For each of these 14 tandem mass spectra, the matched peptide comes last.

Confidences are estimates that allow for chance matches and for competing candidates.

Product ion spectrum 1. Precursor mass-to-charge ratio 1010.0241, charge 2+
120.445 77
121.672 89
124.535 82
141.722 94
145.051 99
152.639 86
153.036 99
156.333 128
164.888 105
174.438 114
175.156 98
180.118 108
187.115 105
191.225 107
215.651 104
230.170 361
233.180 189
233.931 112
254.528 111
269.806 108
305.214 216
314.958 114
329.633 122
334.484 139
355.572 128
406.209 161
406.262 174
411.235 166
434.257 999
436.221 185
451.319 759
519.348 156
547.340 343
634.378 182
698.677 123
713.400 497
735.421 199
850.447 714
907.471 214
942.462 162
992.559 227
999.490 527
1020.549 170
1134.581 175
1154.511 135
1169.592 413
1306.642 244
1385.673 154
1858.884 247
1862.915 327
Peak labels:
451.319 → y1 +K[+304.2071]
713.400 → y3 +C[+45.9877]L
942.462 → y6 +GGD
999.490 → y7 +G
1169.592 → y9 +GL
1385.673 → y11 +TD
434.257 → b1 +[+304.2071]-E
547.340 → b2 +I
634.378 → b3 +S
735.421 → b4 +T
850.447 → b5 +D
907.471 → b6 +G
1020.549 → b7 +L
1134.581 → b9 +GG
1306.642 → b11 +GD
406.262 → a1
519.348 → a2
992.559 → a7
305.214 → tag ion
Top hit: [+304.2071]-EISTDGLGGGDC[+45.9877]LK[+304.2071] (prob. 0.90)

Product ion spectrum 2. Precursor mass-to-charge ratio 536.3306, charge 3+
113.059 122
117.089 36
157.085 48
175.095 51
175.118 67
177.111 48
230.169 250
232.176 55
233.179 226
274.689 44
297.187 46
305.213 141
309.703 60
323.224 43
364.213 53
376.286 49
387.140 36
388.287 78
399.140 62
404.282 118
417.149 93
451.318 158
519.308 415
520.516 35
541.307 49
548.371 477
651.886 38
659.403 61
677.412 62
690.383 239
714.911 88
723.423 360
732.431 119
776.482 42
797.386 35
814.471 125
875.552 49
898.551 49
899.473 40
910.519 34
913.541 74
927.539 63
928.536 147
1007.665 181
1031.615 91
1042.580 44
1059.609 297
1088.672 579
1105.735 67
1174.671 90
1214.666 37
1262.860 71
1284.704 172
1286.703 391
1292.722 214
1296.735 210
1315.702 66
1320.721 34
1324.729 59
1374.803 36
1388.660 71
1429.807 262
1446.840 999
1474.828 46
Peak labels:
451.318 → y1 +K[+304.2071]
548.371 → y2 +P
274.689 → y2^2+
677.412 → y3 +E
776.482 → y4 +V
875.552 → y5 +V
1088.672 → y7 +GR
404.282 → b1 +[+304.2071]-V
519.308 → b2 +D
732.431 → b4 +GR
1059.609 → b7 +VVE
659.403 → y3-H2O
814.471 → b5-NH3
913.541 → b6-NH3
1042.580 → b7-NH3
376.286 → a1
1031.615 → a7
305.213 → tag ion
Top hit: [+304.2071]-VDGRVVEPK[+304.2071] (prob. 0.99)
Mass error: +0.0 ppm

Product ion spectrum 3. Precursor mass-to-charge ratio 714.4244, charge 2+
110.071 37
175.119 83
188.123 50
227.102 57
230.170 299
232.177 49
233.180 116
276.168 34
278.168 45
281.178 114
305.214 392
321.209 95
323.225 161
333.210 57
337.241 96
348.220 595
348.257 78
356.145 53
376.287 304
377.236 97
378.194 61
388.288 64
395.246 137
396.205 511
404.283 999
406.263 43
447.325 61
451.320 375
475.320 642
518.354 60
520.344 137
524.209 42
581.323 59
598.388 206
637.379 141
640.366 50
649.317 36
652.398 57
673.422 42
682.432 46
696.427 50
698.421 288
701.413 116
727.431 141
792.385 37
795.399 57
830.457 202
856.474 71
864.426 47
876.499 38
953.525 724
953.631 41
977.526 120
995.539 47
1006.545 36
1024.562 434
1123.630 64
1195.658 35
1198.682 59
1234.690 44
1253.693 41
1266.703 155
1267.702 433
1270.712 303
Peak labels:
451.320 → y1 +K[+304.2071]
598.388 → y2 +F
727.431 → y3 +E
856.474 → y4 +E
953.525 → y5 +P
1024.562 → y6 +A
404.283 → b1 +[+304.2071]-V
475.320 → b2 +A
701.413 → b4 +PE
830.457 → b5 +E
977.526 → b6 +F
1006.545 → y6-H2O
376.287 → a1
447.325 → a2
673.422 → a4
227.102 → PE internal
356.145 → PEE internal
305.214 → tag ion
Top hit: [+304.2071]-VAPEEFK[+304.2071] (prob. 0.99)
Mass error: +1.8 ppm

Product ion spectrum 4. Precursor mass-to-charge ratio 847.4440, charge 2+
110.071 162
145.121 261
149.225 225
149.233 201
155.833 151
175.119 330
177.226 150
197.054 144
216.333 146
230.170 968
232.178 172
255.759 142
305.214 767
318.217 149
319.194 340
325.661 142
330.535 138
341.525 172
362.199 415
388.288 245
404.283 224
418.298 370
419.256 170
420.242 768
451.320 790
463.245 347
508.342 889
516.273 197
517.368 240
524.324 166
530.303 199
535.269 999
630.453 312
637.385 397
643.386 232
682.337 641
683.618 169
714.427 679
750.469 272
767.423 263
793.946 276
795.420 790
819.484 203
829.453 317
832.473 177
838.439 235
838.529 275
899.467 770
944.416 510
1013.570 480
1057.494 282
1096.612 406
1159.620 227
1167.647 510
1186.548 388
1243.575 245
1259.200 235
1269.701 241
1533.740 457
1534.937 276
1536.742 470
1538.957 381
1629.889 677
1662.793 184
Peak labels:
451.320 → y1 +K[+304.2071]
508.342 → y2 +G
637.385 → y3 +E
750.469 → y4 +L
899.467 → y5 +C[+45.9877]
1159.620 → y7 +FL
420.242 → b1 +[+304.2071]-D
535.269 → b2 +D
682.337 → b3 +F
795.420 → b4 +L
944.416 → b5 +C[+45.9877]
1057.494 → b6 +L
1186.548 → b7 +E
1243.575 → b8 +G
767.423 → a4
838.439 → prec-H2O^2+
305.214 → tag ion
Top hit: [+304.2071]-DDFLC[+45.9877]LEGK[+304.2071] (prob. 0.90)

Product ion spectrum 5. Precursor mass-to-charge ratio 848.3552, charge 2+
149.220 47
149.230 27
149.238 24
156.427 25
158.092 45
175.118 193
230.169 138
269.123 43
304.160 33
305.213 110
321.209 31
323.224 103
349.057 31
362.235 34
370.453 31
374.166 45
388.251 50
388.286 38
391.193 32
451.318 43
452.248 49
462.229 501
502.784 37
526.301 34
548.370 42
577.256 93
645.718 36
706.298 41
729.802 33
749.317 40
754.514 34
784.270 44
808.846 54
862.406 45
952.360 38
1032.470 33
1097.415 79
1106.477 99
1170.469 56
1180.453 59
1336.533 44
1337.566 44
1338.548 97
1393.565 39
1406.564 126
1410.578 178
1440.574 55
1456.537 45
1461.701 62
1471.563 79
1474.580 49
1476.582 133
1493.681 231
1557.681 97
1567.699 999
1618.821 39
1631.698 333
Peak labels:
175.118 → y1 +R
304.160 → y2 +E
391.193 → y3 +S
462.229 → y4 +A
577.256 → y5 +D
706.298 → y6 +E
1097.415 → y9 +C[+45.9877]LE
452.248 → b1 +[+304.2071]-M[+15.9949]
158.092 → y1-NH3
374.166 → y3-NH3
1180.453 → y10-CH4SO
1170.469 → b7-CH4SO
305.213 → tag ion
Top hit: [+304.2071]-M[+15.9949]M[+15.9949]C[+45.9877]LEEDASER (prob. 0.90)

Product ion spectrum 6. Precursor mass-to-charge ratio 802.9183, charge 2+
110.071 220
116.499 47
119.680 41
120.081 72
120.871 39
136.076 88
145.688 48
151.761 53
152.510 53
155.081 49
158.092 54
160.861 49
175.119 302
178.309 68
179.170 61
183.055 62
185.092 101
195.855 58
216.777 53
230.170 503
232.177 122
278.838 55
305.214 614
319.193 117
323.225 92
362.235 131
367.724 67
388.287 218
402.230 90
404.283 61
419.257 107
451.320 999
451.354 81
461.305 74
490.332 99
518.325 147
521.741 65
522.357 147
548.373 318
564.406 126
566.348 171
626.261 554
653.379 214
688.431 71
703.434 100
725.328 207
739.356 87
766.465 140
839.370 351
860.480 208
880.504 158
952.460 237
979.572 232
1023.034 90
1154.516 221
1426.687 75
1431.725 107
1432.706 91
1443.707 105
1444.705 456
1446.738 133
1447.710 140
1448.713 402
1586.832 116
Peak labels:
451.320 → y1 +K[+304.2071]
566.348 → y2 +D
653.379 → y3 +S
766.465 → y4 +L
880.504 → y5 +N
979.572 → y6 +V
362.235 → b1 +[+304.2071]-G
626.261 → b3 +C[+45.9877]D
725.328 → b4 +V
839.370 → b5 +N
952.460 → b6 +L
1154.516 → b8 +SD
305.214 → tag ion
Top hit: [+304.2071]-GC[+45.9877]DVNLSDK[+304.2071] (prob. 0.90)

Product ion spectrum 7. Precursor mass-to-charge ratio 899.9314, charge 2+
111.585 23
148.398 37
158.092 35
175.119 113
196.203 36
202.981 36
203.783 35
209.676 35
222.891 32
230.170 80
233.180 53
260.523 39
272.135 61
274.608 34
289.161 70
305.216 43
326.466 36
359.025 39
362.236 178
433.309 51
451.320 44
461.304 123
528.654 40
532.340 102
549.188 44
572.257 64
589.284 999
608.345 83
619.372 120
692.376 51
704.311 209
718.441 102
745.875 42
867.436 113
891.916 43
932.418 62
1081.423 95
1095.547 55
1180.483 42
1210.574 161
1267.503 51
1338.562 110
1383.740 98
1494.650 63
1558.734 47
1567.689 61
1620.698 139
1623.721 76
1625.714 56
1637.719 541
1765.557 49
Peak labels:
175.119 → y1 +R
289.161 → y2 +N
589.284 → y4 +WN
704.311 → y5 +D
932.418 → y7 +VE
1081.423 → y8 +C[+45.9877]
1180.483 → y9 +V
1338.562 → y11 +AS
362.236 → b1 +[+304.2071]-G
461.304 → b2 +V
532.340 → b3 +A
619.372 → b4 +S
718.441 → b5 +V
867.436 → b6 +C[+45.9877]
1095.547 → b8 +VE
1210.574 → b9 +D
158.092 → y1-NH3
272.135 → y2-NH3
572.257 → y4-NH3
433.309 → a2
305.216 → tag ion
Top hit: [+304.2071]-GVASVC[+45.9877]VEDWNNR (prob. 0.90)

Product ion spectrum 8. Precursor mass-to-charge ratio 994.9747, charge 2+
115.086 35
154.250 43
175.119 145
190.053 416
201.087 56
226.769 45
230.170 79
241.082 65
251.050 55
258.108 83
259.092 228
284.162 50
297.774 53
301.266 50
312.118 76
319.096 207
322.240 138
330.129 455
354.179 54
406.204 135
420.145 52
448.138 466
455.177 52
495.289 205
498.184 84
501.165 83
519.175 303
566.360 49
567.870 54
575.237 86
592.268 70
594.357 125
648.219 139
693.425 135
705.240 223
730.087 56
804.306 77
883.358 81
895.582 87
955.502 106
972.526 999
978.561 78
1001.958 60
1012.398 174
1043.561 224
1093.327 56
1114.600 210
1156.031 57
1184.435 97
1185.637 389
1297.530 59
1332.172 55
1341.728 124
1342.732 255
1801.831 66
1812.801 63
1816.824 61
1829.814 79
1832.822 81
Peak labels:
175.119 → y1 +R
972.526 → y10
1043.561 → y11 +A
1114.600 → y12 +A
1185.637 → y13 +A
1341.728 → y15 +GV
190.053 → b1 +[+42.0106]-M[+15.9949]
319.096 → b2 +E
448.138 → b3 +E
519.175 → b4 +A
648.219 → b5 +E
705.240 → b6 +G
804.306 → b7 +V
955.502 → y10-NH3
455.177 → b4-CH4SO
501.165 → b4-H2O
420.145 → a3
201.087 → EA internal
241.082 → EE-H2O internal
258.108 → AEG internal
259.092 → EE internal
312.118 → EEA-H2O internal
330.129 → EEA internal
Top hit: [+42.0106]-M[+15.9949]EEAEGVAAAPGPASGLAFR (prob. 0.99)
Mass error: +2.0 ppm

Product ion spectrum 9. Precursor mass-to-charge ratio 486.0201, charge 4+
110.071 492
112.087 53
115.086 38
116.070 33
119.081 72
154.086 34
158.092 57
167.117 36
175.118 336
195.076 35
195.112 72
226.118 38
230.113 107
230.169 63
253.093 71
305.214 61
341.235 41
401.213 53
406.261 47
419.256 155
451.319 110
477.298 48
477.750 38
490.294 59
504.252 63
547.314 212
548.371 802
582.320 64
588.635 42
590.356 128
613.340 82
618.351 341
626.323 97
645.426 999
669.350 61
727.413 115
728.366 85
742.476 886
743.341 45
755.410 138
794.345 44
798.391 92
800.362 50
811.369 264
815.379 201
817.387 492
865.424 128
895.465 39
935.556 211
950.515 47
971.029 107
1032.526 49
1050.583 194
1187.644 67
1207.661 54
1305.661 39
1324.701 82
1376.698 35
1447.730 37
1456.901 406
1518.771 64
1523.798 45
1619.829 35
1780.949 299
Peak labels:
175.118 → y1 +R
401.213 → y3 +PE
626.323 → y5 +PQ
950.515 → y8 +PAR
1207.661 → y10 +RT
406.261 → b1 +[+304.2071]-T
477.298 → b2 +A
158.092 → y1-NH3
1305.661 → y11-NH3
1376.698 → y12-NH3
1447.730 → y13-NH3
1518.771 → y14-NH3
971.029 → prec^2+
112.087 → imm. R-NH3
305.214 → tag ion
Top hit: [+304.2071]-TAAADRTPARPQPER (prob. 0.90)
Mass error: +0.0 ppm

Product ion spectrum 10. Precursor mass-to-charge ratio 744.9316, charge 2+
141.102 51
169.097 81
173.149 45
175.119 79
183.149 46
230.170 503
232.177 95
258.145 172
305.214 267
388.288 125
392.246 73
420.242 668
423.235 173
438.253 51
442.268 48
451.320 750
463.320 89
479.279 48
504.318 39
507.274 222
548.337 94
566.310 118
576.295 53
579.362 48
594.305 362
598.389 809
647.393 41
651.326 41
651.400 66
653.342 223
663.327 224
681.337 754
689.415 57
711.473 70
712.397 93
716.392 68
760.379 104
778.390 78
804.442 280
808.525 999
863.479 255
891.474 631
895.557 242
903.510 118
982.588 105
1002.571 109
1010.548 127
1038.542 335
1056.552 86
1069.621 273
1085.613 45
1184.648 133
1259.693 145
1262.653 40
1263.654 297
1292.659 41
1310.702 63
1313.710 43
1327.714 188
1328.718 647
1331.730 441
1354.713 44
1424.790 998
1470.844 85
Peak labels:
451.320 → y1 +K[+304.2071]
598.389 → y2 +F
711.473 → y3 +I
808.525 → y4 +P
895.557 → y5 +S
982.588 → y6 +S
1069.621 → y7 +S
420.242 → b1 +[+304.2071]-D
507.274 → b2 +S
594.305 → b3 +S
681.337 → b4 +S
778.390 → b5 +P
891.474 → b6 +I
1038.542 → b7 +F
576.295 → b3-H2O
663.327 → b4-H2O
760.379 → b5-H2O
392.246 → a1
479.279 → a2
566.310 → a3
653.342 → a4
863.479 → a6
1010.548 → a7
305.214 → tag ion
Top hit: [+304.2071]-DSSSPIFK[+304.2071] (prob. 0.99)
Mass error: +0.4 ppm

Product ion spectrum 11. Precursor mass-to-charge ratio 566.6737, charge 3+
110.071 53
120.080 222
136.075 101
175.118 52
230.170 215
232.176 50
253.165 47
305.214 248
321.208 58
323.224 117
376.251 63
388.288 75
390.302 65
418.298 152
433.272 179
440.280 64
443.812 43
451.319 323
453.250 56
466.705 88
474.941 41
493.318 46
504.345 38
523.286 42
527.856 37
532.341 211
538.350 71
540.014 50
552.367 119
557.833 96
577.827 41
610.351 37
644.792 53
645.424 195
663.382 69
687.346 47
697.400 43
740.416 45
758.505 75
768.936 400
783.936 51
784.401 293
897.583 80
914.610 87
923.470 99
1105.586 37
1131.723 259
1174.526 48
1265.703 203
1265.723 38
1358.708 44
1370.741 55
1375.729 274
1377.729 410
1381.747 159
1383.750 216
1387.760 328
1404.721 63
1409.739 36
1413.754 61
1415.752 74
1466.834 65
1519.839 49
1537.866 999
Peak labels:
451.319 → y1 +K[+304.2071]
538.350 → y2 +S
687.346 → y3 +C[+45.9877]
784.401 → y4 +P
433.272 → b1 +[+304.2071]-Q
532.341 → b2 +V
645.424 → b3 +L
758.505 → b4 +I
914.610 → b5 +R
923.470 → y5-NH3
897.583 → b5-NH3
504.345 → a2
305.214 → tag ion
Top hit: [+304.2071]-QVLIRPC[+45.9877]SK[+304.2071] (prob. 0.90)

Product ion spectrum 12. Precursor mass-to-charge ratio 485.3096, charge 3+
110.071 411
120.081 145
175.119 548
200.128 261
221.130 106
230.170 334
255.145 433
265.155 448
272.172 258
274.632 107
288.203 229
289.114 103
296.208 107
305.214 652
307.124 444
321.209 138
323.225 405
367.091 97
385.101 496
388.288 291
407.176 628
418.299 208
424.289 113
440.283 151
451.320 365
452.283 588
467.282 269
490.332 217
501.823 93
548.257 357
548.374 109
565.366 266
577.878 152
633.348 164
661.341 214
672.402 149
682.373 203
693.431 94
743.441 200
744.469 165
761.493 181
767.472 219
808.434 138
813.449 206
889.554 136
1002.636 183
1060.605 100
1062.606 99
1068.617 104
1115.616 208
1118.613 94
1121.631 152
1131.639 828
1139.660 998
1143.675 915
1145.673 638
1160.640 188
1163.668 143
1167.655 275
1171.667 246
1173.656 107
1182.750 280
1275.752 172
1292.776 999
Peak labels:
175.119 → y1 +R
272.172 → y2 +P
761.493 → y4 +GK[+304.2071]
889.554 → y5 +Q
1002.636 → y6 +L
501.823 → y6^2+
452.283 → b1 +[+304.2071]-F
565.366 → b2 +L
693.431 → b3 +Q
1182.750 → b5 +GK[+304.2071]
255.145 → y2-NH3
744.469 → y4-NH3
424.289 → a1
120.081 → imm. F
305.214 → tag ion
Top hit: [+304.2071]-FLQGK[+304.2071]PR (prob. 0.95)
Mass error: +0.5 ppm

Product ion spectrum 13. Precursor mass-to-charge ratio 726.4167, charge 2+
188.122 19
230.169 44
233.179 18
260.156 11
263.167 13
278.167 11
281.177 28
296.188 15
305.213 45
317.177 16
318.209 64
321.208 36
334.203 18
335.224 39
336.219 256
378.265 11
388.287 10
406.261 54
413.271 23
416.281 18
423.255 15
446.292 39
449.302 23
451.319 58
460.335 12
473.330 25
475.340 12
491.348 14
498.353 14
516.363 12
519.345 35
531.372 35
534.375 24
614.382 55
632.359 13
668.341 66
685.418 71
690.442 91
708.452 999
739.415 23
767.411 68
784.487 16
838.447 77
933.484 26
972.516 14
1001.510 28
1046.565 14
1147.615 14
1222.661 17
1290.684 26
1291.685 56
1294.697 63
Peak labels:
451.319 → y1 +K[+304.2071]
614.382 → y2 +Y
685.418 → y3 +A
784.487 → y4 +V
933.484 → y5 +C[+45.9877]
1046.565 → y6 +L
406.261 → b1 +[+304.2071]-T
519.345 → b2 +L
668.341 → b3 +C[+45.9877]
767.411 → b4 +V
838.447 → b5 +A
1001.510 → b6 +Y
378.265 → a1
491.348 → a2
739.415 → a4
305.213 → tag ion
Top hit: [+304.2071]-TLC[+45.9877]VAYK[+304.2071] (prob. 0.90)

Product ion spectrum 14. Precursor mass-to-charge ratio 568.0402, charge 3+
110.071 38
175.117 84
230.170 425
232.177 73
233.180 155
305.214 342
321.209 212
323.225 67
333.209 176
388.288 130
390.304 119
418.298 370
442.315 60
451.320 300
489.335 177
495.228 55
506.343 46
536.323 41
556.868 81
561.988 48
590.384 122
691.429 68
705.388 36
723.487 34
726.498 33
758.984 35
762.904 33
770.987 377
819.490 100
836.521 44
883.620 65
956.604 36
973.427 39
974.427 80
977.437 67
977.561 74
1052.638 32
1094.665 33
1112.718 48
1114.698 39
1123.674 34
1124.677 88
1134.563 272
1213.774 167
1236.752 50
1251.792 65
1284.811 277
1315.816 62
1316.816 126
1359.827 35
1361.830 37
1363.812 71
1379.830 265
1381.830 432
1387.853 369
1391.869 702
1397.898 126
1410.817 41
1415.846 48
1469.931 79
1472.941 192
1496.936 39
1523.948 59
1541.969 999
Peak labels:
451.320 → y1 +K[+304.2071]
883.620 → y2 +K[+304.2071]
442.315 → y2^2+
506.343 → y3^2+ +Q
1112.718 → y4 +T
556.868 → y4^2+
1213.774 → y5 +T
1284.811 → y6 +A
418.298 → b1 +[+304.2071]-L
489.335 → b2 +A
590.384 → b3 +T
691.429 → b4 +T
819.490 → b5 +Q
1251.792 → b6 +K[+304.2071]
390.304 → a1
305.214 → tag ion
Top hit: [+304.2071]-LATTQK[+304.2071]K[+304.2071] (prob. 0.99)
Mass error: +1.0 ppm

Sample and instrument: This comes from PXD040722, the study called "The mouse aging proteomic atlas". The sample comes from Mus musculus. Protein digestion was performed with trypsin. MS/MS acquired on Orbitrap Fusion Lumos.